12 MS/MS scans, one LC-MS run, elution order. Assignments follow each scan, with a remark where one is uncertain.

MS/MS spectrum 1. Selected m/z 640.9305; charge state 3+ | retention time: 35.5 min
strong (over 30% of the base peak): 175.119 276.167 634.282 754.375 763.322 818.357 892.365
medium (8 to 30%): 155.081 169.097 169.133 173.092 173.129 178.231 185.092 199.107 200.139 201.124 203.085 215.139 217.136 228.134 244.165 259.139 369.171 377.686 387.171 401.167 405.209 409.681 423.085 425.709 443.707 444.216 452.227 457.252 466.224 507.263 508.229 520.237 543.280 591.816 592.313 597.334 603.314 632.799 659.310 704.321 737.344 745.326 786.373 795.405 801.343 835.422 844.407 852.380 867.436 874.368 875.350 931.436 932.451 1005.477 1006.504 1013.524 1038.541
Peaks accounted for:
| m/z | ion |
|---|---|
| 175.119 | y1 |
| 276.167 | y2 |
| 405.209 | y3 |
| 520.237 | y4 |
| 634.282 | y5 |
| 763.322 | y6 |
| 892.365 | y7 |
| 259.139 | y2-NH3 |
| 818.357 | b7-H3PO4 |
| 409.681 | b7-H3PO4++ |
| 931.436 | b8-H3PO4 |
| 466.224 | b8-H3PO4++ |
| 200.139 | NL-CO internal |
| 228.134 | NL internal |
First choice: MM[+15.9949]KDIS[+79.9663]NLEENDETR - about even, 60%; or M[+15.9949]MKDIS[+79.9663]NLEENDETR - about even, 40%
From protein: Sodium-dependent neutral amino acid transporter SLC6A17 (Slc6a17, Q8BJI1); Species: Mus musculus

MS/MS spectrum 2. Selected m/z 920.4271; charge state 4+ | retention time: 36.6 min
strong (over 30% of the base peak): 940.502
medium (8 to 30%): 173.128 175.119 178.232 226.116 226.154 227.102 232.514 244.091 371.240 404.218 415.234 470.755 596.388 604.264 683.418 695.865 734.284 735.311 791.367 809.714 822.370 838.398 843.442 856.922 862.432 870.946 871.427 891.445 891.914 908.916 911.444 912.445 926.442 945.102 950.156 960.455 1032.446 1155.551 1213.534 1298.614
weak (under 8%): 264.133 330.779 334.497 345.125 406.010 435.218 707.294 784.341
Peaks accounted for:
| m/z | ion |
|---|---|
| 175.119 | y1 |
| 371.240 | y3 |
| 596.388 | y5 |
| 683.418 | y6 |
| 843.442 | y7 |
| 940.502 | y8 |
| 470.755 | y8++ |
| 856.922 | y16++ |
| 1032.446 | b19++ |
| 960.455 | y18-NH3++ |
| 734.284 | b7-H3PO4 |
| 226.116 | QP internal |
| 226.154 | PK internal |
| 244.091 | NE internal |
| 345.125 | PC[+57.0215]S internal |
First choice: [+42.0106]-ANENHGS[+79.9663]PREGASLLSHSPGTSSQSQPC[+57.0215]SPKPVR - about even, 60%; or [+42.0106]-ANENHGSPREGASLLSHS[+79.9663]PGTSSQSQPC[+57.0215]SPKPVR - less likely, 20%; or another sequence or form - less likely, 20%
From protein: mRNA (2'-O-methyladenosine-N(6)-)-methyltransferase (Pcif1, P59114); Species: Mus musculus

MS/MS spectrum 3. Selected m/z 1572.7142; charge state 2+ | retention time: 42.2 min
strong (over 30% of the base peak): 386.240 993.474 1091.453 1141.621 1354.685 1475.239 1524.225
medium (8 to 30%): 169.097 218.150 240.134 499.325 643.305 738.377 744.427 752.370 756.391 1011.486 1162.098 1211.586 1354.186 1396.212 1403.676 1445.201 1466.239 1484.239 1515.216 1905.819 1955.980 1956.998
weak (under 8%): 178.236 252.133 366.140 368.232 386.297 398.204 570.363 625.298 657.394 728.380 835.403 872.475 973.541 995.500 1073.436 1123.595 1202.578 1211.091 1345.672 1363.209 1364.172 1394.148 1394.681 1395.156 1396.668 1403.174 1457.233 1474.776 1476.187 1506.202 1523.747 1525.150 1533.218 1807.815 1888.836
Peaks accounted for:
| m/z | ion |
|---|---|
| 218.150 | y2 |
| 386.240 | y4 |
| 499.325 | y5 |
| 570.363 | y6 |
| 657.394 | y7 |
| 744.427 | y8 |
| 973.541 | y10 |
| 1141.621 | y12 |
| 1955.980 | y20 |
| 1211.091 | y24++ |
| 1403.174 | y28++ |
| 368.232 | y4-H2O |
| 1162.098 | y24-H3PO4++ |
| 1202.578 | y24-NH3++ |
| 1354.186 | y28-H3PO4++ |
| 1091.453 | b11-H3PO4 |
| 1905.819 | b19-H3PO4 |
| 169.097 | PA internal |
| 240.134 | PAA internal |
| 398.204 | PATQ internal |
| 1211.586 | y24++ isotope |
| 1354.685 | y28-H3PO4++ isotope |
| 1956.998 | y20 isotope |
First choice: S[+79.9663]ATPATDGRAT[+79.9663]PATEESTVPATQSSALPAAK - about even, 55%; or S[+79.9663]ATPATDGRATPATEES[+79.9663]TVPATQSSALPAAK - less likely, 15%; or S[+79.9663]ATPATDGRATPAT[+79.9663]EESTVPATQSSALPAAK - less likely, 10%; or S[+79.9663]ATPATDGRATPATEEST[+79.9663]VPATQSSALPAAK - less likely, 5%; or another sequence or form - less likely, 15%
From protein: CaM kinase-like vesicle-associated protein (Camkv, Q3UHL1); Species: Mus musculus

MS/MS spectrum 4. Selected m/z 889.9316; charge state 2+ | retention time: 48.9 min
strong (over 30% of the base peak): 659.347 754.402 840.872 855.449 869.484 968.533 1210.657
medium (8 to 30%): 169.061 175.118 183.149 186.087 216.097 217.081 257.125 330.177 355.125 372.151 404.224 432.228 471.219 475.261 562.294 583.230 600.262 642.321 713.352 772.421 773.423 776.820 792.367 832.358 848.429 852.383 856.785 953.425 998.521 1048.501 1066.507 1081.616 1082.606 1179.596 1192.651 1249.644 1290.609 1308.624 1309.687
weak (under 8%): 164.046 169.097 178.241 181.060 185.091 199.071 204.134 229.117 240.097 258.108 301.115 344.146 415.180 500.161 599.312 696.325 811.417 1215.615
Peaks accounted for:
| m/z | ion |
|---|---|
| 204.134 | y2 |
| 432.228 | y4 |
| 852.383 | y7 |
| 953.425 | y8 |
| 1066.507 | y9 |
| 1179.596 | y10 |
| 1308.624 | y11 |
| 186.087 | b2 |
| 257.125 | b3 |
| 372.151 | b4 |
| 471.219 | b5 |
| 600.262 | b6 |
| 713.352 | b7 |
| 754.402 | y7-H3PO4 |
| 855.449 | y8-H3PO4 |
| 968.533 | y9-H3PO4 |
| 1048.501 | y9-H2O |
| 1081.616 | y10-H3PO4 |
| 1210.657 | y11-H3PO4 |
| 169.061 | b2-NH3 |
| 240.097 | b3-NH3 |
| 355.125 | b4-NH3 |
| 583.230 | b6-NH3 |
| 696.325 | b7-NH3 |
| 1249.644 | b12-H3PO4 |
| 229.117 | VE internal |
| 301.115 | NAD internal |
| 344.146 | DVE internal |
| 415.180 | ADVE internal |
First choice: ANADVEIITPRS[+79.9663]PMGK - almost certain, 99%
Intensity explained: 46%; From protein: Phospholipid phosphatase-related protein type 4 (Plppr4, Q7TME0); Species: Mus musculus; Order taken from the database: A1-N2, P10-S12, P13-M14, G15-K16

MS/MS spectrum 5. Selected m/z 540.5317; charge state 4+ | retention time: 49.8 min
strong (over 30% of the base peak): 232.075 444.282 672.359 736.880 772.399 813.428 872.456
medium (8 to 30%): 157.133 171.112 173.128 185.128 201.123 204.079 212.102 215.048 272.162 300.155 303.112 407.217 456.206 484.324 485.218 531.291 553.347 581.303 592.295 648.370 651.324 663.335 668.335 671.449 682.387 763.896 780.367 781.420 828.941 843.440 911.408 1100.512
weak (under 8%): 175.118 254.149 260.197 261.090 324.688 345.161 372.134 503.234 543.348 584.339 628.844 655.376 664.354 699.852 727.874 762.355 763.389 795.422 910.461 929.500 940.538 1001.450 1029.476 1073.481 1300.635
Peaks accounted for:
| m/z | ion |
|---|---|
| 260.197 | y2 |
| 444.282 | y4 |
| 543.348 | y5 |
| 671.449 | y6 |
| 940.538 | y9 |
| 628.844 | y11++ |
| 672.359 | y12++ |
| 736.880 | y13++ |
| 772.399 | y14++ |
| 828.941 | y15++ |
| 872.456 | y16++ |
| 232.075 | b2 |
| 303.112 | b3 |
| 503.234 | b5 |
| 727.874 | y13-H2O++ |
| 763.389 | y14-H2O++ |
| 485.218 | b5-H2O |
| 204.079 | a2 |
| 157.133 | AL-CO internal |
| 173.128 | LS-CO internal |
| 185.128 | AL internal |
| 201.123 | LS internal |
| 254.149 | ALS-H2O internal |
| 272.162 | ALS internal |
| 345.161 | C[+57.0215]AL internal |
| 763.896 | y14-H2O++ isotope |
First choice: AC[+57.0215]ALSIAESC[+57.0215]RPGDKVPSIK - almost certain, 99%
Intensity explained: 55%; From protein: Succinate dehydrogenase [ubiquinone] flavoprotein subunit, mitochondrial (Sdha, Q8K2B3); Species: Mus musculus; Order taken from the database: A1-C2, C10-R11, P12-D14, P17-S18, I19-K20

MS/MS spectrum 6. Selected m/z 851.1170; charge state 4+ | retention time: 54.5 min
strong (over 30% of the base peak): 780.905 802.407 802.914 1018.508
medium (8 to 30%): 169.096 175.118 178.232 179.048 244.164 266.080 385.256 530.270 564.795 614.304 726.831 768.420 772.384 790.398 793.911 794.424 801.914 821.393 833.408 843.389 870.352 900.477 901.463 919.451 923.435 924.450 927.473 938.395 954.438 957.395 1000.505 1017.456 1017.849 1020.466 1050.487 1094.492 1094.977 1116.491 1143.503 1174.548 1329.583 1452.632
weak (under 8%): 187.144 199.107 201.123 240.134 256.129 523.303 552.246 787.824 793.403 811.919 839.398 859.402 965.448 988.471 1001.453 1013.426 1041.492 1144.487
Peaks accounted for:
| m/z | ion |
|---|---|
| 175.118 | y1 |
| 385.256 | y3 |
| 552.246 | y4 |
| 870.352 | y7 |
| 957.395 | y8 |
| 1116.491 | b9 |
| 614.304 | y5-H3PO4 |
| 772.384 | y7-H3PO4 |
| 859.402 | y8-H3PO4 |
| 1094.492 | y22-H3PO4++ |
| 790.398 | b7-H3PO4 |
| 919.451 | b8-H3PO4 |
| 1018.508 | b9-H3PO4 |
| 726.831 | b13-H2O++ |
| 256.129 | PAS internal |
First choice: S[+79.9663]KKYSDVEVPASVTGHSFASDGDSGTC[+57.0215]S[+79.9663]PLR - about even, 50%; or SKKYS[+79.9663]DVEVPASVTGHSFASDGDSGTC[+57.0215]S[+79.9663]PLR - about even, 40%
From protein: Alpha-adducin (Add1, Q9QYC0); Species: Mus musculus

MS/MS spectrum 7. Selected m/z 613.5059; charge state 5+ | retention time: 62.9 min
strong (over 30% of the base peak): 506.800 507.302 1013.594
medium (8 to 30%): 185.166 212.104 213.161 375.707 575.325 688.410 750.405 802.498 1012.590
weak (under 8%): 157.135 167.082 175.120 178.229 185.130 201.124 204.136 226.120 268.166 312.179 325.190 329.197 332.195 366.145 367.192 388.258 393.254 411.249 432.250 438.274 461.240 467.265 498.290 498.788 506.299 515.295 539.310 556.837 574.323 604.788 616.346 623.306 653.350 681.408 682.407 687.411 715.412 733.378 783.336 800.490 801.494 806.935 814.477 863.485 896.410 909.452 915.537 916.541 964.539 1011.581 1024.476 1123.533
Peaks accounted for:
| m/z | ion |
|---|---|
| 175.120 | y1 |
| 312.179 | y2 |
| 411.249 | y3 |
| 539.310 | y4 |
| 653.350 | y5 |
| 750.405 | y6 |
| 375.707 | y6++ |
| 863.485 | y7 |
| 432.250 | y7++ |
| 964.539 | y8 |
| 185.130 | b2 |
| 366.145 | b3 |
| 733.378 | y6-NH3 |
| 367.192 | y6-NH3++ |
| 268.166 | b3-H3PO4 |
| 157.135 | a2 |
First choice: LAT[+79.9663]PEDKQDIDKQYVGFATLPNQVHR - more likely than not, 80%; or LATPEDKQDIDKQY[+79.9663]VGFATLPNQVHR - less likely, 10%
From protein: Septin-5 (Septin5, Q9Z2Q6); Species: Mus musculus
Probably co-isolated: IVPNILLEQGK, 2+, precursor 612.37. Ions: y2 204.136, b2 213.161, y3 332.195, y4 461.240, y5 574.323, y6 687.411, y7 800.490

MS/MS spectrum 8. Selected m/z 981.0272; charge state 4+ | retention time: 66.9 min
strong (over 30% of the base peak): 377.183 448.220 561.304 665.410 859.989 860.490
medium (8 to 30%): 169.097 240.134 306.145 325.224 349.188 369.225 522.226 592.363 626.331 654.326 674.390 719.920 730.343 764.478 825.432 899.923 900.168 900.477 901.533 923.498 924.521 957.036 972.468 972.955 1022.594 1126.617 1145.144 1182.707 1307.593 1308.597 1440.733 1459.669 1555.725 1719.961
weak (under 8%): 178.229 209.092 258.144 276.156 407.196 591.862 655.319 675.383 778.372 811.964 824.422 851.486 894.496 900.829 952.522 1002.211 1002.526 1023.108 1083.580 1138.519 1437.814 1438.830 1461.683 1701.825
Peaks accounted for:
| m/z | ion |
|---|---|
| 369.225 | y3 |
| 665.410 | y6 |
| 764.478 | y7 |
| 901.533 | y8 |
| 1182.707 | y11 |
| 591.862 | y11++ |
| 859.989 | y17++ |
| 209.092 | b2 |
| 306.145 | b3 |
| 377.183 | b4 |
| 448.220 | b5 |
| 561.304 | b6 |
| 674.390 | b7 |
| 1126.617 | b12-H3PO4 |
| 349.188 | a4 |
| 169.097 | PA internal |
| 240.134 | PAA internal |
| 325.224 | PVK internal |
| 860.490 | y17++ isotope |
First choice: [-17.0265]-QPPAALIKPASS[+79.9663]PPSQSASPVKPPSPGTPALHVPAKPPR - about even, 45%; or [-17.0265]-QPPAALIKPAS[+79.9663]SPPSQSASPVKPPSPGTPALHVPAKPPR - less likely, 20%; or [-17.0265]-QPPAALIKPASSPPSQSAS[+79.9663]PVKPPSPGTPALHVPAKPPR - less likely, 15%; or another sequence or form - less likely, 20%

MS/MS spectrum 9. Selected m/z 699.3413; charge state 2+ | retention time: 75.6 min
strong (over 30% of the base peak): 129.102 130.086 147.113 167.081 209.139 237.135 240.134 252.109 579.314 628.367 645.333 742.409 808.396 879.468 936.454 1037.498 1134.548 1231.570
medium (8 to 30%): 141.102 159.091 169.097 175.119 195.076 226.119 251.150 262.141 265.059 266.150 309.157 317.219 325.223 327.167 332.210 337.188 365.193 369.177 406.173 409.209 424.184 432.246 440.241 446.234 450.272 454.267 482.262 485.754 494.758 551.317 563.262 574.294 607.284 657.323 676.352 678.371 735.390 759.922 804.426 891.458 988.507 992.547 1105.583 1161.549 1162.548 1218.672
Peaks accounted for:
| m/z | ion |
|---|---|
| 147.113 | y1 |
| 262.141 | y2 |
| 409.209 | y3 |
| 657.323 | y5 |
| 1161.549 | y9 |
| 237.135 | b2 |
| 129.102 | y1-H2O |
| 130.086 | y1-NH3 |
| 332.210 | b3-H2O |
| 209.139 | a2 |
| 1162.548 | y9 isotope |
First choice: HVLFEDTFFDK - highly likely, 90%
Intensity explained: 19%; From protein: Synaptic vesicle glycoprotein 2B (Sv2b, Q8BG39); Species: Mus musculus; Order taken from the database: H1-V2, L3-D6, T7-F8

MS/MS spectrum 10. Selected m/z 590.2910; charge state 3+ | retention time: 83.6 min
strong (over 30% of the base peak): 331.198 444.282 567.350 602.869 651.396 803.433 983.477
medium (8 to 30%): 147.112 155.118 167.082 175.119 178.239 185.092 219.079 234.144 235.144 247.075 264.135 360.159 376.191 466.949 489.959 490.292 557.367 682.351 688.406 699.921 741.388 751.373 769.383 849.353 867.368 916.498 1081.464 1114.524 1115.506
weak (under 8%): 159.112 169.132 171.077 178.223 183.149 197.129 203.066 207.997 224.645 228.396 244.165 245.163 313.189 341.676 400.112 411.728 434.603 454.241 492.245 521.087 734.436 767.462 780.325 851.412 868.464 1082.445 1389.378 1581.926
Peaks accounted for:
| m/z | ion |
|---|---|
| 147.112 | y1 |
| 234.144 | y2 |
| 331.198 | y3 |
| 444.282 | y4 |
| 557.367 | y5 |
| 688.406 | y6 |
| 803.433 | y7 |
| 780.325 | b6 |
| 867.368 | b7 |
| 1081.464 | b9 |
| 313.189 | y3-H2O |
| 454.241 | b4-H3PO4 |
| 682.351 | b6-H3PO4 |
| 341.676 | b6-H3PO4++ |
| 769.383 | b7-H3PO4 |
| 849.353 | b7-H2O |
| 868.464 | b8-H3PO4 |
| 983.477 | b9-H3PO4 |
| 492.245 | b9-H3PO4++ |
| 1114.524 | b10-H3PO4 |
| 167.082 | PS-H2O internal |
| 185.092 | PS internal |
| 203.066 | DS internal |
| 219.079 | DM-CO internal |
| 247.075 | DM internal |
| 360.159 | DML internal |
First choice: S[+79.9663]LDRLDSVDMLLPSK - almost certain, 99%
Intensity explained: 49%; From protein: Disks large-associated protein 4 (Dlgap4, B1AZP2); Species: Mus musculus; Order taken from the database: S1-D6

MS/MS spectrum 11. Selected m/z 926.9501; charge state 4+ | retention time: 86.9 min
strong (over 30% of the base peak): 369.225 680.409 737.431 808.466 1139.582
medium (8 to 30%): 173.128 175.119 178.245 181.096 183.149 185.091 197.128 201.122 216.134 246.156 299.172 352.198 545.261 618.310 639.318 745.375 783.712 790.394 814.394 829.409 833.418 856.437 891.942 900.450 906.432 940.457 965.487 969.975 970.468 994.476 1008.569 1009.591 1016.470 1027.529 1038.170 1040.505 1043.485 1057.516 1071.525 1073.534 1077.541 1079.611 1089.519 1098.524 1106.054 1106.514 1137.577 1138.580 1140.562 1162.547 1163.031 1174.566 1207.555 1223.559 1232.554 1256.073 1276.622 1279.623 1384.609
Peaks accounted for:
| m/z | ion |
|---|---|
| 175.119 | y1 |
| 369.225 | y3 |
| 680.409 | y6 |
| 737.431 | y7 |
| 808.466 | y8 |
| 1008.569 | y10 |
| 1079.611 | y11 |
| 1016.470 | y29+++ |
| 545.261 | b5 |
| 745.375 | b7 |
| 352.198 | y3-NH3 |
| 1106.054 | y21-NH3++ |
| 814.394 | b8-H2O |
| 1071.525 | b11-H3PO4 |
| 1223.559 | b23-NH3++ |
First choice: SAEKELSSAVS[+79.9663]PPNLHSDTPTFSYASLAGPTIPPR - about even, 60%; or SAEKELSS[+79.9663]AVSPPNLHSDTPTFSYASLAGPTIPPR - less likely, 15%; or SAEKELSSAVSPPNLHSDTPTFSY[+79.9663]ASLAGPTIPPR - less likely, 5%; or another sequence or form - less likely, 20%

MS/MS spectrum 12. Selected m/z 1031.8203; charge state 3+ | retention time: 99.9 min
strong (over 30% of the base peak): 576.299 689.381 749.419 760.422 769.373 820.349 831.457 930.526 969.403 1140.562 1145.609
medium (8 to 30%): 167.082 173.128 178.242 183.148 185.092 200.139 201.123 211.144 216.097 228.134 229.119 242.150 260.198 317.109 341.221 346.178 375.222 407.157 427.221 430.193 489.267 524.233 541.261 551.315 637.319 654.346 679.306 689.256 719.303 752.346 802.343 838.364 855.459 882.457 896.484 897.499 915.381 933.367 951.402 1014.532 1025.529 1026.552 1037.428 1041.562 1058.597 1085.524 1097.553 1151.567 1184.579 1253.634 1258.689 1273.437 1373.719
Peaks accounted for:
| m/z | ion |
|---|---|
| 260.198 | y2 |
| 375.222 | y3 |
| 489.267 | y4 |
| 576.299 | y5 |
| 689.381 | y6 |
| 760.422 | y7 |
| 831.457 | y8 |
| 930.526 | y9 |
| 1058.597 | y10 |
| 1145.609 | y11 |
| 1258.689 | y12 |
| 1373.719 | y13 |
| 1041.562 | y10-NH3 |
| 407.157 | b4-H3PO4 |
| 838.364 | b9-H3PO4 |
| 969.403 | b10-H3PO4 |
| 242.150 | VAA internal |
| 317.109 | SND internal |
| 427.221 | PSLE internal |
| 430.193 | ISND internal |
| 541.261 | PSLEN internal |
| 654.346 | PSLENL internal |
First choice: S[+79.9663]YSSSSGSLMPSLENLDLSQVAAISNDLK - less likely, 25%; or SYSSSSGS[+79.9663]LMPSLENLDLSQVAAISNDLK - less likely, 20%; or SYSS[+79.9663]SSGSLMPSLENLDLSQVAAISNDLK - less likely, 15%; or SYSSS[+79.9663]SGSLMPSLENLDLSQVAAISNDLK - less likely, 15%; or another sequence or form - less likely, 25%

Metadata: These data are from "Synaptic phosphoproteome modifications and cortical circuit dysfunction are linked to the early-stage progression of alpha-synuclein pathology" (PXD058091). Species: Mus musculus. Enzyme: trypsin. Peptides were fragmented with HCD and the spectra were recorded on Orbitrap Fusion Lumos.